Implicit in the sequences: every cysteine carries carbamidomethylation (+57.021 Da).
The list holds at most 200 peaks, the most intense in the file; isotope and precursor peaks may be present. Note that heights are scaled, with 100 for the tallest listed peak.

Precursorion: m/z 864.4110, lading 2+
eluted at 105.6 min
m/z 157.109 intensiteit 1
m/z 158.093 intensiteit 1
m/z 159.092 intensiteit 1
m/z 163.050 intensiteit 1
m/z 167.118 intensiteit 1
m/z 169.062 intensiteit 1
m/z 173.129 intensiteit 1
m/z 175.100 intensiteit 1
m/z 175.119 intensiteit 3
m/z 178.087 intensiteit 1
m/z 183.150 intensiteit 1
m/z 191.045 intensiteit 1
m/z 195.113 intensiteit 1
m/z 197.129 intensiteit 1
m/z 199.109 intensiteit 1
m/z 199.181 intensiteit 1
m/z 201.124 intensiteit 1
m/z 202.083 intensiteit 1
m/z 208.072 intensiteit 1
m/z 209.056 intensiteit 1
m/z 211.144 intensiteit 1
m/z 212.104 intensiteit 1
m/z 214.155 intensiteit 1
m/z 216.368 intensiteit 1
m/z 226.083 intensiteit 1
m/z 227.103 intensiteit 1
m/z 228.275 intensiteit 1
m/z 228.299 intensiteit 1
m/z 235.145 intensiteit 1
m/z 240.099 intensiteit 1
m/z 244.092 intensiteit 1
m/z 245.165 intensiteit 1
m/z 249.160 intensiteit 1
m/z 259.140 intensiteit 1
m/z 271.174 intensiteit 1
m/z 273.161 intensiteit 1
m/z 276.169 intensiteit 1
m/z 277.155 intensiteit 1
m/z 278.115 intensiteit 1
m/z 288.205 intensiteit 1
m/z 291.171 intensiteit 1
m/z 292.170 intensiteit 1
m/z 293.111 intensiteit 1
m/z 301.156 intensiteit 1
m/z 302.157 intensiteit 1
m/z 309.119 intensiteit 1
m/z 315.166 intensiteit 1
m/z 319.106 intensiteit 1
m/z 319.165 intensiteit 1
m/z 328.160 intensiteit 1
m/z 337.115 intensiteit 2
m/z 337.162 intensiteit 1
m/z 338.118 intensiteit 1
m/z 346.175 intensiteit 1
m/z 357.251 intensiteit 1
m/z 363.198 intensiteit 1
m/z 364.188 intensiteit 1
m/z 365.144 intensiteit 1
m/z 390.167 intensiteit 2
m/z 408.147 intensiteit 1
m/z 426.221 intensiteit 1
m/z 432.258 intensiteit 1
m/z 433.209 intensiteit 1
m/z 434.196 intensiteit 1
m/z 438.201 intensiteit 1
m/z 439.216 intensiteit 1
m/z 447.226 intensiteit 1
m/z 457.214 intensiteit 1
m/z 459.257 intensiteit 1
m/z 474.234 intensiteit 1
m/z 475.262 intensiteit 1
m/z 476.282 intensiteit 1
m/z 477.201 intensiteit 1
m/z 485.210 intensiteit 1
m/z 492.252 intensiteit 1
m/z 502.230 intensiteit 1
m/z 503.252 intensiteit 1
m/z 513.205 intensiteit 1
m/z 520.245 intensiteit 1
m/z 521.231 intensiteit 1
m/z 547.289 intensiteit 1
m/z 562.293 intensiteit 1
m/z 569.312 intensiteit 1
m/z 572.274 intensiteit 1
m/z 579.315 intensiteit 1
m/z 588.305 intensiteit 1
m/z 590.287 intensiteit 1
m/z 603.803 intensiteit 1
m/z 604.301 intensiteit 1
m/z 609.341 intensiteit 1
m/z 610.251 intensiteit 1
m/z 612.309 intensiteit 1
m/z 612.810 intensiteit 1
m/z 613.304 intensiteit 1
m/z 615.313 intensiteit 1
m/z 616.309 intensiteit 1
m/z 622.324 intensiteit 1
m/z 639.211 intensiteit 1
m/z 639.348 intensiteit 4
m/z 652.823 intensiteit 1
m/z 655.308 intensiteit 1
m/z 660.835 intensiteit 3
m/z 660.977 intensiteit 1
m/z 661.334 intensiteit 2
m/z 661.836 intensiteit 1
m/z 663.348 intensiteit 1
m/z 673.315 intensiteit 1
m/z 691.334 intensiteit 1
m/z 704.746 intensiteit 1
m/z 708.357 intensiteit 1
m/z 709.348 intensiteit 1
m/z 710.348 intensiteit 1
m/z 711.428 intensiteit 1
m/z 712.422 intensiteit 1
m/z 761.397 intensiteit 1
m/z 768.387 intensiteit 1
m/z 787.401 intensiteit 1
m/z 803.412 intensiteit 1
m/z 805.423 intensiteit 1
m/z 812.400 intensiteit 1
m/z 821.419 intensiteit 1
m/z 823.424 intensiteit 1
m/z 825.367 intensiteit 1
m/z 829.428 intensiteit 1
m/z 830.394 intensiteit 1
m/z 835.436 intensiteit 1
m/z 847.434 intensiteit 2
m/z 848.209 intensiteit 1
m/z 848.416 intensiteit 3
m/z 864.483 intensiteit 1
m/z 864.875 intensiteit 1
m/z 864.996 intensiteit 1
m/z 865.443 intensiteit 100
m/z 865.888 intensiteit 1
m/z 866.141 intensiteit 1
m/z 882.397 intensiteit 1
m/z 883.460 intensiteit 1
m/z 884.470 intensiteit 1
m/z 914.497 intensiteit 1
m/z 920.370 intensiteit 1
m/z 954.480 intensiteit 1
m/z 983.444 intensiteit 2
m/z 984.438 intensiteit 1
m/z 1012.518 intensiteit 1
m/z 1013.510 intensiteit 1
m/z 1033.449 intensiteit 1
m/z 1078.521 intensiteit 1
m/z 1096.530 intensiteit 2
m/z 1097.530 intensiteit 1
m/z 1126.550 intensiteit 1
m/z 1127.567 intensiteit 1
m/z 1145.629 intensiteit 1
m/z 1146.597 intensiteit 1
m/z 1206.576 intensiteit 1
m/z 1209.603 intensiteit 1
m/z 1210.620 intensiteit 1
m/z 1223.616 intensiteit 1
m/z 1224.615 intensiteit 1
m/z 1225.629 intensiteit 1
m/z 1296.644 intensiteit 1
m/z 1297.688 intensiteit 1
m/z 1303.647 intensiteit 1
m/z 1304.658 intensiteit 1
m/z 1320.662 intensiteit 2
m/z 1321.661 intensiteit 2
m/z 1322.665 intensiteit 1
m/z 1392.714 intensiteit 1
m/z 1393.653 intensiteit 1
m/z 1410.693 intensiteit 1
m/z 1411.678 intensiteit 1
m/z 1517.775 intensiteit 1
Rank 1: EGQAPPNEGDYFLLR + a sodium ion in place of a proton (+21.982 Da) (site open) (confidence 0.90)
Peak annotations: 175.119 is y1, 288.205 is y2, 711.428 is y5, 883.460 is y7, 1012.518 is y8, 1126.550 is y9, 1223.616 is y10, 612.309 is y10++, 1320.662 is y11, 660.835 is y11++, 209.056 is b2, 337.115 is b3, 408.147 is b4, 157.109 is y1-H2O, 158.093 is y1-NH3, 271.174 is y2-NH3, 1206.576 is y10-NH3, 603.803 is y10-NH3++, 1303.647 is y11-NH3, 191.045 is b2-H2O, 319.106 is b3-H2O, 309.119 is a3, 438.201 is internal-PPNE, 610.251 is internal-PPNEGD, 338.118 is b3 isotope, 604.301 is y10-NH3++ isotope, 612.810 is y10++ isotope, 661.334 is y11++ isotope, 661.836 is y11++ 2nd isotope, 884.470 is y7 isotope, 1224.615 is y10 isotope, 1304.658 is y11-NH3 isotope, 1321.661 is y11 isotope, 1322.665 is y11 2nd isotope

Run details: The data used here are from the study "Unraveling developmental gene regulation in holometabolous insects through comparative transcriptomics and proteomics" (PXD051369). Sample from Bombyx mori. Experimental condition: material: whole animal; time: pupa, day 3 post-pupation; stage: pupa. The sample was digested using trypsin. Measured on Orbitrap Exploris 480 (HCD).